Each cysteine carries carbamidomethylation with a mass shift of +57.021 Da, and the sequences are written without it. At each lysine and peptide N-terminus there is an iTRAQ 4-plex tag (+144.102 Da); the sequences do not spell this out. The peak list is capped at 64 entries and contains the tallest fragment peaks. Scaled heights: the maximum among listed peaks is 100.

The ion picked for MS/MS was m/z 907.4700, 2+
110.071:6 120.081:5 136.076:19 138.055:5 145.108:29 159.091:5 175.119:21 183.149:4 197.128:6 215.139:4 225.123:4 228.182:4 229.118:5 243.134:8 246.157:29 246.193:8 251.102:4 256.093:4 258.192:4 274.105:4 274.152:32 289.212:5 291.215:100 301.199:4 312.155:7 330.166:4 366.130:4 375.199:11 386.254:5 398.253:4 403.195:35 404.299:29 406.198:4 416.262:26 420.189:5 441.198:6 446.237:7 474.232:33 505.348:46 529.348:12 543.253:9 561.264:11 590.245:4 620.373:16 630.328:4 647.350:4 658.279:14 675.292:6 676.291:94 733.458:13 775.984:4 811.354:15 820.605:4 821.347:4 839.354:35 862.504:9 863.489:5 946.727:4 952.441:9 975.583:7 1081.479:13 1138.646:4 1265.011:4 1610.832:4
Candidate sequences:
1. EEASDYLELDTIK, 99%
PTMs: only the fixed ones
Monoisotopic mass: 1812.9237 Da
Intensity explained: 79%
Cleavages seen: 12 of 12
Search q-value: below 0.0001
Protein match: Endoplasmin (Hsp90b1, P08113)
Residues: 253-265
Residues whose order the peaks leave open: none
Annotation:
  291.215 y1
  404.299 y2
  505.348 y3
  620.373 y4
  733.458 y5
  862.504 y6
  975.583 y7
  1138.646 y8
  274.152 b1
  403.195 b2
  474.232 b3
  561.264 b4
  676.291 b5
  839.354 b6
  952.441 b7
  1081.479 b8
  543.253 b4-H2O
  658.279 b5-H2O
  821.347 b6-H2O
  246.157 a1
  375.199 a2
  446.237 a3
  811.354 a6
  197.128 int. TI-H2O
  215.139 int. TI
  225.123 int. LE-H2O
  229.118 int. LD
  243.134 int. LE
  256.093 int. ASD-H2O
  274.105 int. ASD
  312.155 int. LDT-H2O
  330.166 int. LDT
  366.130 int. SDY
  406.198 int. YLE
  136.076 Y immonium
  145.108 whole tag

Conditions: Sampled organism(s): Mus musculus. Proteolysis was carried out with trypsin. The measurements were made on Q Exactive.